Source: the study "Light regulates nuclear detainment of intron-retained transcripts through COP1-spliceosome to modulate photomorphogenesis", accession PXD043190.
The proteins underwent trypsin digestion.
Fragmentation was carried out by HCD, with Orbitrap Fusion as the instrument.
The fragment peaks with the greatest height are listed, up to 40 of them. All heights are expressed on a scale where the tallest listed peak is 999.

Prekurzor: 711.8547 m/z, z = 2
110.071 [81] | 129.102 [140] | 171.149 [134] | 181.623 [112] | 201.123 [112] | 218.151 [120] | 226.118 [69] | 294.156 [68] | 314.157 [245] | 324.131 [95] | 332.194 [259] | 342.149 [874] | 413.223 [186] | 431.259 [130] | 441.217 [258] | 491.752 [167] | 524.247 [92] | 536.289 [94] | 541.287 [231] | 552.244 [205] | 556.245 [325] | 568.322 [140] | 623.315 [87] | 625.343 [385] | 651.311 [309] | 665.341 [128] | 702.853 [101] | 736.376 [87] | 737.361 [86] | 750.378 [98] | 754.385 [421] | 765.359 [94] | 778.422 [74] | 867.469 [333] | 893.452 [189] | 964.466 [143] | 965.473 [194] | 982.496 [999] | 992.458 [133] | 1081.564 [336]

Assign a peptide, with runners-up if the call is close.
  [Gln->pyro-Glu]-QMVVDIEGHVNKA	0.99

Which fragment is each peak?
{"218.151": "y2", "332.194": "y3", "431.259": "y4", "568.322": "y5", "625.343": "y6", "754.385": "y7", "867.469": "y8", "982.496": "y9", "491.752": "y9²⁺", "1081.564": "y10", "541.287": "y10²⁺", "342.149": "b3", "441.217": "b4", "556.245": "b5", "992.458": "b9", "201.123": "y2-NH3", "736.376": "y7-H2O", "737.361": "y7-NH3", "965.473": "y9-NH3", "314.157": "a3", "413.223": "a4", "702.853": "parent-H2O²⁺", "294.156": "GHV internal", "324.131": "EGH internal", "110.071": "imm H"}

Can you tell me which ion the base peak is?
Peak m/z 982.496 -> y9: the last 9 residues (DIEGHVNKA), charge 1+.

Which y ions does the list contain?
y2, y3, y4, y5, y6, y7, y8, y9 and y10.